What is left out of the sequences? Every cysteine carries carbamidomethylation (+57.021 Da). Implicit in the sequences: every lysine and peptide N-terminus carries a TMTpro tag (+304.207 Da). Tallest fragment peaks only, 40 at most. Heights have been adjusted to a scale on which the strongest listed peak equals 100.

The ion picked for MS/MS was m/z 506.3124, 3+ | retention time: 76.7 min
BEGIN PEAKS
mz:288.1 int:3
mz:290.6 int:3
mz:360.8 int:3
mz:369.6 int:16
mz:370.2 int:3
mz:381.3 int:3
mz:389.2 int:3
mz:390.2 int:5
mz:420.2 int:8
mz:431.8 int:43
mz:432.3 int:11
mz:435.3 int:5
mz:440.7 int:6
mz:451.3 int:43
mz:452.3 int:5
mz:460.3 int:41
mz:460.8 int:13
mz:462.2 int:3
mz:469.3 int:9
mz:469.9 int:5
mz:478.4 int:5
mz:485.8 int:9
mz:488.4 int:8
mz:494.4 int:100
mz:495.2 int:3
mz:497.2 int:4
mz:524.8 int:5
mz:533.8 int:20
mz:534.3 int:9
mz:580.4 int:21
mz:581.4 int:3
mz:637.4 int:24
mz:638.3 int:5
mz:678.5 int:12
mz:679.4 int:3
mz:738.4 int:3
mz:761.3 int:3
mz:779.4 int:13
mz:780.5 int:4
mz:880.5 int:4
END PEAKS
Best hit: LFITTGEK - 0.99
Modifications: only the fixed ones; Calculated monoisotopic mass: 1515.9158 Da; Matched intensity: 60%; Bond coverage: 5 of 7; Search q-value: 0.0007; From protein: Elongation factor P (efp, A0A291Q3W2); Protein positions: 165-172; Species: Streptomyces formicae; Observed mass: 1515.915 Da; Stretches of unproven order: L1-I3
What each peak is: 451.3 (y(1)), 580.4 (y(2)), 290.6 (y(2)++), 637.4 (y(3)), 738.4 (y(4)), 369.6 (y(4)++), 420.2 (y(5)++), 678.5 (b(3)), 779.4 (b(4)), 880.5 (b(5)), 440.7 (b(5)++), 469.3 (b(6)++), 533.8 (b(7)++), 381.3 (b(4)-H2O++), 431.8 (b(5)-H2O++), 460.3 (b(6)-H2O++), 524.8 (b(7)-H2O++), 452.3 (y(1) isotope), 581.4 (y(2) isotope), 638.3 (y(3) isotope), 679.4 (b(3) isotope), 780.5 (b(4) isotope)

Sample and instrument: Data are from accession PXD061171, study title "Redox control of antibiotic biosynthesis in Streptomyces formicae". The sample originates from Streptomyces formicae. Conditions of this sample: material: whole-cell biomass; medium: SFM agar; time: 5 days growth. The peptides result from digestion with trypsin. Acquired on Orbitrap Eclipse with CID. Fragment masses are of low resolution, good to about 0.5 m/z.